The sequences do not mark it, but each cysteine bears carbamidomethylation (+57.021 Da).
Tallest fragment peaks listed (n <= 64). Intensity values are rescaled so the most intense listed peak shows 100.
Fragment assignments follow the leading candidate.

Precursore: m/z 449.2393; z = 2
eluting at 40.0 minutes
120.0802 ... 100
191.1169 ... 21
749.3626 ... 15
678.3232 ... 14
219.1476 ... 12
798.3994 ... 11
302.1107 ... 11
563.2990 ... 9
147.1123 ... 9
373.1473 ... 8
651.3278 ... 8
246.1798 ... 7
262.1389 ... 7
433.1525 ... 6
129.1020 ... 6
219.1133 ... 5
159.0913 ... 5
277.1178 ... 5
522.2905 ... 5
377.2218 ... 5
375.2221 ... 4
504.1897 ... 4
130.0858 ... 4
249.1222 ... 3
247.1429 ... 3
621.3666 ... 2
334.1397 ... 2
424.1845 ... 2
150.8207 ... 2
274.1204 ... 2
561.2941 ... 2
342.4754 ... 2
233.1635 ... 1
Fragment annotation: y1 = 147.1123 | y2 = 262.1389 | y3 = 375.2221 | y4 = 522.2905 | y5 = 651.3278 | y6 = 798.3994 | b2 = 247.1429 | y1-H2O = 129.1020 | y1-NH3 = 130.0858 | a2 = 219.1476 | int FE-CO = 249.1222 | int FE = 277.1178 | int FEF = 424.1845 | Imm-F = 120.0802
Sequence: VFEFIDK [0.99]
Modified residues: none; Explained intensity: 59%; Cleavages seen: 6 of 6; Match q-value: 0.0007; Protein: Dual specificity protein phosphatase 19 (CELE_Y54F10BM.13, Q95XK5); Residues: 149-155; Organism: Caenorhabditis elegans; Precursor neutral mass: 896.464 Da; Stretches of unproven order: none

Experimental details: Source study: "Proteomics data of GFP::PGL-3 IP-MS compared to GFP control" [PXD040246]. Source species: Caenorhabditis elegans. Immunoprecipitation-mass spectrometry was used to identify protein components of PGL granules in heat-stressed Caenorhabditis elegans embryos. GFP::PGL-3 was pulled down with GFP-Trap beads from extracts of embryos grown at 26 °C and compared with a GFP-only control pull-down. Sample details: material: embryos; treatment: heat stress (26 °C); extract: GFP-Trap immunoprecipitation. Digested with trypsin. Acquired on Orbitrap Exploris 480 with HCD.